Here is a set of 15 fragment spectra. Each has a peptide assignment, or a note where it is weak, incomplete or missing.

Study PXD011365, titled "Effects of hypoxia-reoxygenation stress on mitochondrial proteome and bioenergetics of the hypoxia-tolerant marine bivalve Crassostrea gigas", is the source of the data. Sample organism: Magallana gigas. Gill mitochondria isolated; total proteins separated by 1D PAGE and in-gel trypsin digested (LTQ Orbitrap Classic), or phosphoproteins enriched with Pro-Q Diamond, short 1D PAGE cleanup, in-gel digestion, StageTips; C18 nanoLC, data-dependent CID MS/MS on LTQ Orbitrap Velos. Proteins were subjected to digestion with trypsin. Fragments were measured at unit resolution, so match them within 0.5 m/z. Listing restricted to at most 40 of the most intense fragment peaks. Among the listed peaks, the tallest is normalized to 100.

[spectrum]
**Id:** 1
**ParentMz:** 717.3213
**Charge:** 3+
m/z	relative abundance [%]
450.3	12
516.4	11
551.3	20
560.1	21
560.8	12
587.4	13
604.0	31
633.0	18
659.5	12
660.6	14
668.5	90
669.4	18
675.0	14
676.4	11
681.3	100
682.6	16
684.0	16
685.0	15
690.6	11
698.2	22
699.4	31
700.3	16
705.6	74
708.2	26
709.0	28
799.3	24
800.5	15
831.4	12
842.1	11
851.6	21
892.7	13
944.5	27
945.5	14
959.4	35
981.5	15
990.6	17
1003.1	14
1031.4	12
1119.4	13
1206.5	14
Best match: AVATHTSYLSC(cam)C(cam)TFTTSDK [confident]
Assignments: y4 (450.3), b10 2+ (516.4), y5 (551.3), y9 2+ (560.1), b11-H2O 2+ (587.4), y10 2+ (604.0), y11 2+ or y17 3+ (660.6), b12 2+ (676.4), y6-NH3 (681.3), y6 (698.2), y7 (799.3), b8 (831.4), b15-H2O 2+ (842.1), b9 (944.5), b9 M+1 (945.5), y8 (959.4), y17 2+ (990.6), y9 (1119.4), y10 (1206.5)

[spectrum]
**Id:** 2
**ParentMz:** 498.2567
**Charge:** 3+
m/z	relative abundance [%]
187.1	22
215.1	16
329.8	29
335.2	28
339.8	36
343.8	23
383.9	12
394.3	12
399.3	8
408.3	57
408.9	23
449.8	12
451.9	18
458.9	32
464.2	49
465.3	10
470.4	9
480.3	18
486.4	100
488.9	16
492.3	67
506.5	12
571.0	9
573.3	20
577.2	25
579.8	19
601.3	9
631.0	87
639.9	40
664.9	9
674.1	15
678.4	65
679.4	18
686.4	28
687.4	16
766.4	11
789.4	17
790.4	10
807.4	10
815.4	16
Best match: TLKDDLETIEGMK [confident]
Assignments: a2 (187.1), b2 (215.1), y3 (335.2), y6 2+ (339.8), b6 2+ (343.8), b7-H2O 2+ (399.3), b7 2+ (408.3), b8-H2O 2+ (449.8), y8-H2O 2+ (451.9), b8 2+ (458.9), y4 (464.2), y4 M+1 (465.3), precursor-H2O 3+ (492.3), b10-H2O 2+ (571.0), b5 (573.3), y5 (577.2), b10 2+ (579.8), y11-H2O 2+ (631.0), y11 2+ (639.9), b12-H2O 2+ (664.9), b12 2+ (674.1), y6 (678.4), y6 M+1 (679.4), b6 (686.4), b6 M+1 (687.4), y7-H2O (789.4), y7-H2O M+1 (790.4), y7 (807.4), b7 (815.4)

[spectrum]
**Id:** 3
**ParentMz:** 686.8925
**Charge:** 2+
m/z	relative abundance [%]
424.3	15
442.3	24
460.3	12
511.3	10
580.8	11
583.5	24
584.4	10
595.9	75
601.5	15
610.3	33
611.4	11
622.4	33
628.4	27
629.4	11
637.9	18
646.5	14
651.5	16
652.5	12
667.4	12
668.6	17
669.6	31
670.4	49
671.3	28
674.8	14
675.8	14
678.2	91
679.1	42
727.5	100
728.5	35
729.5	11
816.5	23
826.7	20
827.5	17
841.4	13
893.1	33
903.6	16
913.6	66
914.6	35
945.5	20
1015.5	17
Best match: TATSVSVGSPVVLR [fairly confident]
Assignments: b5-H2O (442.3), b5 (460.3), y5 (583.5), y5 M+1 (584.4), b7-H2O (628.4), b7-H2O M+1 (629.4), b7 (646.5), y6 (670.4), y6 M+1 (671.3), precursor-H2O 2+ (678.2), y7 (727.5), y7 M+1 (728.5), y8 (826.7), y9 (913.6), y9 M+1 (914.6)

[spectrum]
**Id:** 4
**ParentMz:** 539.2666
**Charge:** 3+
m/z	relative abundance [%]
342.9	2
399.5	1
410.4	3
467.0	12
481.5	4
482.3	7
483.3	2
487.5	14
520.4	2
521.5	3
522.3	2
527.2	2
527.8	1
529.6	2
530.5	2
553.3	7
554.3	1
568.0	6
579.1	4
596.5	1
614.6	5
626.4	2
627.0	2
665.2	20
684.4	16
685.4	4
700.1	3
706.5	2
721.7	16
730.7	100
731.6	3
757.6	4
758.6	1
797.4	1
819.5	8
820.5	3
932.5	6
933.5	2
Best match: TPYMVNLLMAGYDK [fairly confident]
Assignments: y6 2+ (342.9), b7 2+ (410.4), b8 2+ (467.0), y4 (482.3), y4 M+1 (483.3), y5 (553.3), y5 M+1 (554.3), b10 2+ (568.0), y6 (684.4), y6 M+1 (685.4), b6 (706.5), b7 (819.5), b7 M+1 (820.5), b8 (932.5), b8 M+1 (933.5)

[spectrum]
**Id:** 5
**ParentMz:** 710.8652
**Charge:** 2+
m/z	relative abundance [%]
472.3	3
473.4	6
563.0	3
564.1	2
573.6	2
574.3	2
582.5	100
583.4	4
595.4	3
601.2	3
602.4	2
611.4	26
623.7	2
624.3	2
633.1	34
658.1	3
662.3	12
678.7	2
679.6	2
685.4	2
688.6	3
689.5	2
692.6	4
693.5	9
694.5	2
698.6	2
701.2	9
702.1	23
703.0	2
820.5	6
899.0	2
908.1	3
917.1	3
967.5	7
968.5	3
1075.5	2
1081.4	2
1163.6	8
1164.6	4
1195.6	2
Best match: GVTPVFNNM(ox)VAQK [fairly confident]
Assignments: y10 2+ (582.5), b6 (601.2), y11 2+ (633.1), precursor-H2O 2+ (702.1), y7 (820.5), y8 (967.5), y8 M+1 (968.5), b10 (1075.5), y10 (1163.6), y10 M+1 (1164.6)

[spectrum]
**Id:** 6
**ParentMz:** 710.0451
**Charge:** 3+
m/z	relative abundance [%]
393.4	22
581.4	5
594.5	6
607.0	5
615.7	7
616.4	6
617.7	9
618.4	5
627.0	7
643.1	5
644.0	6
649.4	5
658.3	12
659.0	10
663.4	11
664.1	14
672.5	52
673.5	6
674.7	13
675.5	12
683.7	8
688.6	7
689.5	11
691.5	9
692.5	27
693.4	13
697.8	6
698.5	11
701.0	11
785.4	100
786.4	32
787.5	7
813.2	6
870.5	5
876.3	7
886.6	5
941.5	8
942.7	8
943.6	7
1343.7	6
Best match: LKSEIC(cam)TLLEGVPESDLPK [fairly confident]
Assignments: y7 2+ (393.4), b10 2+ (594.5), b12-H2O 2+ (663.4), b12 2+ or y18 3+ (672.5), y7 (785.4), y7 M+1 (786.4), b16 2+ (886.6), y9 (941.5), b12 (1343.7)

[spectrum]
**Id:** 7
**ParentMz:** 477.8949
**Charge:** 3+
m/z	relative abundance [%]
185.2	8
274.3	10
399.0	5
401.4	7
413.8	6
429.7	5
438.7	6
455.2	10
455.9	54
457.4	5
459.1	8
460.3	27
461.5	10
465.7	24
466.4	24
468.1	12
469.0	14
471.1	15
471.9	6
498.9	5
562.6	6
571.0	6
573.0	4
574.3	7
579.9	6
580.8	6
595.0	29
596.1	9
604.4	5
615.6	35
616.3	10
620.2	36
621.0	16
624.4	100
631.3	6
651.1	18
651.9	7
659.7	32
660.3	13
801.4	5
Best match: LADKDEEGNGEVR [confident]
Assignments: b2 (185.2), y2 (274.3), b7 2+ (401.4), b8 2+ (429.7), y4 (460.3), y5 (574.3), b11 2+ (579.9), b12-H2O 2+ (620.2), y11 2+ (624.4), y6 (631.3), y12-H2O 2+ (651.1), y12 2+ (659.7), b7 (801.4)

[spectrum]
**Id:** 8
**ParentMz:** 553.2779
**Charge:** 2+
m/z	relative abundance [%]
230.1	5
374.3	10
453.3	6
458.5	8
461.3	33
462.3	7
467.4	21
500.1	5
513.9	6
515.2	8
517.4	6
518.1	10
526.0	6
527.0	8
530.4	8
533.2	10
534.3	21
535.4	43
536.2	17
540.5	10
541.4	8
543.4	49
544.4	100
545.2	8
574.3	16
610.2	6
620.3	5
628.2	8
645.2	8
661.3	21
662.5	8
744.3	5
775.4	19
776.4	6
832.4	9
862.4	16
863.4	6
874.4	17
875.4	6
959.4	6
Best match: GDASNSLSNLK [confident]
Assignments: y3 (374.3), y4 (461.3), y4 M+1 (462.3), y9 2+ (467.4), b6-NH3 (515.2), precursor-H2O 2+ (544.4), y5 (574.3), b7-NH3 (628.2), b7 (645.2), y6 (661.3), y6 M+1 (662.5), y7 (775.4), y7 M+1 (776.4), y8 (862.4), y8 M+1 (863.4), b10 (959.4)

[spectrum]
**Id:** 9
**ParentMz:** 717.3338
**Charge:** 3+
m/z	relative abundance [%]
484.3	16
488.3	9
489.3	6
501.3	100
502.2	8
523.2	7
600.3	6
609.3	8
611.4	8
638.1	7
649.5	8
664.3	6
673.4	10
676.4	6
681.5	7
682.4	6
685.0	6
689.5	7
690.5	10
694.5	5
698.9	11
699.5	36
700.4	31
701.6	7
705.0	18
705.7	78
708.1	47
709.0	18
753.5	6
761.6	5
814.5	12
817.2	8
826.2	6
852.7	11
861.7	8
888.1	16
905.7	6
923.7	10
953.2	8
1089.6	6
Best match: ANTAAAQGNVEEANTNANYAR [fairly confident]
Assignments: y4 (523.2), y12 2+ (676.4), y6 (708.1), y6 M+1 (709.0), b17 2+ (814.5), y15 2+ (826.2), y16 2+ (861.7), y17-H2O 2+ (888.1), y8 or y18-H2O 2+ (923.7), b19 2+ (953.2)

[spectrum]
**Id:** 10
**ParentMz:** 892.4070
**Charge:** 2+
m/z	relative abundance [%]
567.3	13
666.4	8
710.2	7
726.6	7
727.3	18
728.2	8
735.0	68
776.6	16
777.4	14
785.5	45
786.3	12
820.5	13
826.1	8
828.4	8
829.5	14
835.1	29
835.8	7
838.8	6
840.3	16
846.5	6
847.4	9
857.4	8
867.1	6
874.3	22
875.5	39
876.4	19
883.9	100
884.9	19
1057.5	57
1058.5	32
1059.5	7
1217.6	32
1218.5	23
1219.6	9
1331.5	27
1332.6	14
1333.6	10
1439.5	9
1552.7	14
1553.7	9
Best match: DVTHNC(cam)PNC(cam)NQVIGR [fairly confident]
Assignments: b5 (567.3), y11 2+ (666.4), b6-NH3 (710.2), b6 (727.3), b6 M+1 (728.2), y12 2+ (735.0), y13 2+ (785.5), y14-H2O 2+ (826.1), y7-H2O (828.4), y7-NH3 (829.5), y14 2+ (835.1), y7 (846.5), y9 (1057.5), y9 M+1 (1058.5), y10 (1217.6), y10 M+1 (1218.5), y11 (1331.5), y11 M+1 (1332.6), b12 (1439.5), b13 (1552.7), b13 M+1 (1553.7)

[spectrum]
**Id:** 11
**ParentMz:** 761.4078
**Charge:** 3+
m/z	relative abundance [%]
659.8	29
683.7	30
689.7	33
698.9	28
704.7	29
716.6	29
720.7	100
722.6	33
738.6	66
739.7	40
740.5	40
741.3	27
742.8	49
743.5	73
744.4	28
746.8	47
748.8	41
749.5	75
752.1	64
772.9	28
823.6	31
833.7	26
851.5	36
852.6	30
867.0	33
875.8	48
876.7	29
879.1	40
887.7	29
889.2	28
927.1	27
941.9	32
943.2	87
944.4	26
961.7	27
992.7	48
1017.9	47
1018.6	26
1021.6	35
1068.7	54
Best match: AVLYGQC(cam)IGDAIGLLTEFLTK [tentative]
Assignments: b13 2+ (659.8), y13 2+ (689.7), b14 2+ (716.6), y6 (738.6), y6 M+1 (739.7), b15 2+ (772.9), b16 2+ (823.6), y7 (851.5), b18 2+ (961.7), y9 (1021.6), b20 2+ (1068.7)

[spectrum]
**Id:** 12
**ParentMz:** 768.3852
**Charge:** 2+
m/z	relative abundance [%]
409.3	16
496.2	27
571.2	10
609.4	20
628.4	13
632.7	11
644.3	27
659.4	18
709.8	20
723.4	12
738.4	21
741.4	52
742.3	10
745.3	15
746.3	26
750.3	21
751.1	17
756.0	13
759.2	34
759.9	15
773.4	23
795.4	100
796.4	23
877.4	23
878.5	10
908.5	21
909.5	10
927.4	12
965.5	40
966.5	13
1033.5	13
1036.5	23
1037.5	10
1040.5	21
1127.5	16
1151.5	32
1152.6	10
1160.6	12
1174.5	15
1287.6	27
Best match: GDVIDAGIGEISSFR [confident]
Assignments: y3 (409.3), y4 (496.2), b6 (571.2), y5 (609.4), b7 (628.4), b8-H2O (723.4), y6 (738.4), b8 (741.4), b8 M+1 (742.3), precursor-H2O 2+ (759.2), y7 (795.4), y7 M+1 (796.4), y8 (908.5), y8 M+1 (909.5), b10 (927.4), y9 (965.5), y9 M+1 (966.5), y10 (1036.5), y10 M+1 (1037.5), b11 (1040.5), b12 (1127.5), y11 (1151.5), y11 M+1 (1152.6)

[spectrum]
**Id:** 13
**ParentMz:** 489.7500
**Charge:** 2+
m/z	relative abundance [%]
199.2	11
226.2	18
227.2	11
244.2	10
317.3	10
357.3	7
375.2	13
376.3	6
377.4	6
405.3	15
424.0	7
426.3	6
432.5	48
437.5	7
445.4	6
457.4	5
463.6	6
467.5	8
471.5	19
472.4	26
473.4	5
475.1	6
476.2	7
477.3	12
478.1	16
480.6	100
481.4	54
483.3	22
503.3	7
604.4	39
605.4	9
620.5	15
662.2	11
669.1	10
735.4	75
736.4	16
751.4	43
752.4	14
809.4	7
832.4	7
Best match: DKMTADAVK [confident]
Assignments: b2-H2O (226.2), b2 (244.2), y3 (317.3), b3-H2O (357.3), b3 (375.2), y8 2+ or y4 (432.5), b4 (476.2), precursor-H2O 2+ (480.6), y5 (503.3), y6 (604.4), y6 M+1 (605.4), b6 (662.2), y7 (735.4), y7 M+1 (736.4), b8 (832.4)

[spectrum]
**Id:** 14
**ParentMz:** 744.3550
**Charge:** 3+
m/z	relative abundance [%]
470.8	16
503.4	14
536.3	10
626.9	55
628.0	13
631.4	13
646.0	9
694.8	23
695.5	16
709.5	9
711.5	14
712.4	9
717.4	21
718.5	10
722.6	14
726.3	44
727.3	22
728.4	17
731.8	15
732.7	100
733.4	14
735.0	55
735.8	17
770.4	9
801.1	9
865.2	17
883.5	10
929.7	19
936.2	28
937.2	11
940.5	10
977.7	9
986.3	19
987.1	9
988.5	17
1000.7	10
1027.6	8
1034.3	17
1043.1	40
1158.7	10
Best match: HTVVVSM(ox)LGSSENENGAENIK [confident]
Assignments: b9 2+ (470.8), y4 (503.4), b5 (536.3), y6 (631.4), y14 2+ (731.8), b14-H2O 2+ (735.0), b7 (770.4), b15 2+ (801.1), b17 2+ (865.2), b8 (883.5), b18 2+ (929.7), b9 (940.5), b19-H2O 2+ (977.7), b19 2+ (986.3), y9 (988.5), b10 (1027.6), b20 2+ (1043.1)

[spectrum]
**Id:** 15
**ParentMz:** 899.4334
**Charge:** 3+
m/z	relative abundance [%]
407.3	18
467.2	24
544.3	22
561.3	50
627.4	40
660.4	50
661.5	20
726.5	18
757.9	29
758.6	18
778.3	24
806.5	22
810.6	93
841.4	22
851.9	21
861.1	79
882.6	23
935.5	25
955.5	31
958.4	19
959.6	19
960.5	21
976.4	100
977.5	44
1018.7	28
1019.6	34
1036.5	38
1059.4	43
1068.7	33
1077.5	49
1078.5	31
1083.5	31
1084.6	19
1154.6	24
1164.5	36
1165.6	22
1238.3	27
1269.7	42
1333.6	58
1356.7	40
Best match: SSSGGGESEVVTPSVTAFDEIVNGSVGK [tentative]
Assignments: y6-NH3 or b7-H2O (544.3), y6 (561.3), y7 (660.4), y7 M+1 (661.5), b17-H2O 2+ (757.9), b9 (778.3), y16 2+ (810.6), y17-H2O 2+ (851.9), y17 2+ (861.1), b11-H2O (958.4), y19 2+ (960.5), b11 (976.4), b11 M+1 (977.5), b12-H2O or b22-H2O 2+ (1059.4), b22 2+ (1068.7), b12 (1077.5), b12 M+1 (1078.5), y11 (1164.5), y11 M+1 (1165.6), b26-H2O 2+ (1238.3)